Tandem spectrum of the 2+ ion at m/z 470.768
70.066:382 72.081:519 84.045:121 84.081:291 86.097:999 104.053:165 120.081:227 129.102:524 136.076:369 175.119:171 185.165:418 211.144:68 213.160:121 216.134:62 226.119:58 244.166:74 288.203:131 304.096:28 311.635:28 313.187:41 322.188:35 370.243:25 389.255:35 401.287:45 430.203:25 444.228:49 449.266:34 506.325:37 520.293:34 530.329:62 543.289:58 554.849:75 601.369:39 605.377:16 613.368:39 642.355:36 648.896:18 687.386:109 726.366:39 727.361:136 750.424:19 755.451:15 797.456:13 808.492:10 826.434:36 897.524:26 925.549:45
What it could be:
* KM(+15.99)LYTLR | 50%
Labelled peaks: 84.081 is immonium K-NH3, 86.097 is immonium L/I, 104.053 is immonium M, 136.076 is immonium Y, 175.119 is y1+, 288.203 is y2+, 389.255 is y3+

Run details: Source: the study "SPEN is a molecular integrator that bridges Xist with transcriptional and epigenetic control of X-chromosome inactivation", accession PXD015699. The sample was taken from Mus musculus. Experimental condition: material: nuclear extract; extract: GFP-trap immunoprecipitate. Peptides were generated by digestion with trypsin. For these measurements the instrument was Q Exactive HF-X and fragmentation was done by HCD.